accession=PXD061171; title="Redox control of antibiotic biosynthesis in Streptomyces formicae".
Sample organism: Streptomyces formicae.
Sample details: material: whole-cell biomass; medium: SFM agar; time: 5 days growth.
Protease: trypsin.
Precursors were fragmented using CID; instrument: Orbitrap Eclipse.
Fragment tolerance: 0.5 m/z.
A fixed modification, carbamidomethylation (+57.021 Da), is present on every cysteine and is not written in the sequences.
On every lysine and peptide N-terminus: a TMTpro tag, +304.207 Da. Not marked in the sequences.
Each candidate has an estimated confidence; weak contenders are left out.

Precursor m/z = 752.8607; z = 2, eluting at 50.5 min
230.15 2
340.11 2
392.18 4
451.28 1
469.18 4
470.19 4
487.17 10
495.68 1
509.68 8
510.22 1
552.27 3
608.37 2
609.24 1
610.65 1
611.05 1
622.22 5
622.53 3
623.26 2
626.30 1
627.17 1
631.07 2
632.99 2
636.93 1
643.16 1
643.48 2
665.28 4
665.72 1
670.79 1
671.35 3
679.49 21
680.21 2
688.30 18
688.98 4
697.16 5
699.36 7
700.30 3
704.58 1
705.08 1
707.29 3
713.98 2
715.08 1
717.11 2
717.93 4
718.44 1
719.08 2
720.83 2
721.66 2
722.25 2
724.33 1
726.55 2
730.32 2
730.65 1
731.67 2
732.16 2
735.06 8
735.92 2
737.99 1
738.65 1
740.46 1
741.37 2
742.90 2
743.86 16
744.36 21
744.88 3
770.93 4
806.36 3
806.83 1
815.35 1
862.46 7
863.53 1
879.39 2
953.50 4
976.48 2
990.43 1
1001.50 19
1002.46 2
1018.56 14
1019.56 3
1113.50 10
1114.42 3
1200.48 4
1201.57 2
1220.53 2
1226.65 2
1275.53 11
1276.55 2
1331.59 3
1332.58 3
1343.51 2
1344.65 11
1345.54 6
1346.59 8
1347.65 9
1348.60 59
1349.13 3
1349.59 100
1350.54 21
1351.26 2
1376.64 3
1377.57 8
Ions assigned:
y4: 487.17
y6: 806.36
y7: 953.50
y8: 1113.50
b1: 392.18
b2: 552.27
b3: 699.36
b4: 862.46
b5: 1018.56
b5^2: 509.68
b8^2: 679.49
y4-H2O: 469.18
y4-NH3: 470.19
b5-NH3: 1001.50
a3: 671.35
precursor-H2O^2: 743.86
b3 iso1: 700.30
b4 iso1: 863.53
b5-NH3 iso1: 1002.46
b5 iso1: 1019.56
y8 iso1: 1114.42
Plausible peptides:
  SCFYRPQNE	99%
Share of listed intensity explained: 27%
Cleavages seen: 6 of 8
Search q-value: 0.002
Protein's organism: Streptomyces formicae
Measured neutral mass: 1503.707 Da
Termini: one end was not made by the enzyme
Order not shown by the fragments: P6-N8